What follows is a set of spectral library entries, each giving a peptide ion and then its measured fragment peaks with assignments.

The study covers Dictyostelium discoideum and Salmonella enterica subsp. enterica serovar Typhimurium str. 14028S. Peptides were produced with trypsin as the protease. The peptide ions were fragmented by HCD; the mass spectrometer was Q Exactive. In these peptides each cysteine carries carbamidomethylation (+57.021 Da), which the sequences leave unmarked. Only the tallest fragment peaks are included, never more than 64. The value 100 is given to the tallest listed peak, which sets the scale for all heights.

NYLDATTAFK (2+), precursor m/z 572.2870
110.071,3% 120.081,6%(imm(F)) 129.102,10%(y1-18) 130.086,4%(y1-17) 136.075,45%(imm(Y)) 141.102,3% 143.117,19% 146.060,9% 147.112,9%(y1) 167.117,13%
169.097,4% 175.119,12% 183.112,3% 185.128,13% 191.081,6% 205.097,4% 226.119,5% 226.154,14% 233.091,18% 249.159,5%
250.118,100%(a2) 254.149,9% 256.129,3% 261.085,4%(b2-17) 264.133,27% 278.113,19%(b2) 282.144,14% 294.180,14%(y2) 351.166,7% 365.217,7%(y3)
370.704,4% 371.155,3% 373.185,4%(b3-18) 374.171,3%(b3-17) 376.192,3% 379.710,17% 391.196,12%(b3) 424.183,3% 442.192,6% 460.203,4%
466.271,7% 489.280,4% 520.255,4% 537.268,3% 545.785,5% 549.297,7%(y5-18) 555.267,7% 562.797,3% 567.313,7%(y5) 590.324,10%
638.349,15%(y6) 639.362,4% 661.360,11% 702.384,3% 703.394,6% 753.375,42%(y7) 758.412,59% 845.445,45% 848.450,5%(y8-18) 866.458,46%(y8)
889.465,5% 896.449,3% 932.471,9% 1039.506,8%
Certainty: very strong

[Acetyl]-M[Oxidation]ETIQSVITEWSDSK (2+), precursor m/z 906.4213
120.081,8% 185.091,7% 190.053,79%(b1) 213.086,11% 234.144,13%(y2) 274.930,5% 289.663,5% 326.169,7% 349.170,7%(y3) 376.114,8%
384.119,9% 402.131,100%(b3-18) 420.145,44%(b3) 436.203,27%(y4) 460.722,6% 515.214,70%(b4-18) 533.227,28%(b4) 622.283,44%(y5) 751.319,21%(y6) 852.375,40%(y7)
965.458,54%(y8) 1064.509,7%(y9) 1151.554,38%(y10) 1244.563,7% 1262.581,26%(y11-17) 1279.601,38%(y11) 1404.114,7% 1809.821,7%
Certainty: very strong